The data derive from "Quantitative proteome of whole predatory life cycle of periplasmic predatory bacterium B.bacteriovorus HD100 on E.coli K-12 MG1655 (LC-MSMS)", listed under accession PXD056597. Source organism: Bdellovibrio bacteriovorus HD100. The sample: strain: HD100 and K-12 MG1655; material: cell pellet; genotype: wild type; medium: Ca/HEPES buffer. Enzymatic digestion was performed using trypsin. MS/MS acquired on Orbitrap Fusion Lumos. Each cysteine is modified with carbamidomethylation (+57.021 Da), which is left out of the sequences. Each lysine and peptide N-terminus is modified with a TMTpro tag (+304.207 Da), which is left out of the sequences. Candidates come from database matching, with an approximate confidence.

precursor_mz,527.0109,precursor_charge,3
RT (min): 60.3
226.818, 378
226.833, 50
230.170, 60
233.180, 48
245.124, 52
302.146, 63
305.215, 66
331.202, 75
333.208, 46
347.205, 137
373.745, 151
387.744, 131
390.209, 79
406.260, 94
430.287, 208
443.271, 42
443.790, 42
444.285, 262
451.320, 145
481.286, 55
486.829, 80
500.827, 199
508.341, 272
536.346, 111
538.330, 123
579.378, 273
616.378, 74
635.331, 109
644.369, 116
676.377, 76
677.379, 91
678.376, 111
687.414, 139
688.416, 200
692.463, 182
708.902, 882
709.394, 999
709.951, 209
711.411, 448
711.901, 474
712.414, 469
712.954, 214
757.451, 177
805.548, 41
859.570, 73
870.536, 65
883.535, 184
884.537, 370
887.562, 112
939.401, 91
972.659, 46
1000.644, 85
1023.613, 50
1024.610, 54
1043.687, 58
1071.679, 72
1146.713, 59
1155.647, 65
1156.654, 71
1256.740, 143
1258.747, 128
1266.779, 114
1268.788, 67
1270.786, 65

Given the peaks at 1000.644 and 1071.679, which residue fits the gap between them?
With a residue mass of 71.037, alanine (A) matches the gap of 71.035.

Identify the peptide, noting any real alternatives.
REALILAGK
ID confidence: confident

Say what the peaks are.
305.215 intact tag, 331.202 b3^2, 387.744 b4^2, 444.285 b5^2, 451.320 y1, 486.829 y7-NH3^2, 500.827 b6^2, 508.341 y2, 536.346 b7^2, 579.378 y3, 644.369 b3-NH3, 692.463 y4, 757.451 b4-NH3, 805.548 y5, 859.570 a5, 870.536 b5-NH3, 887.562 b5, 1000.644 b6, 1043.687 a7, 1071.679 b7

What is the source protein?
Efflux transporter (nolG, Q6MIU0), residues 958 to 966.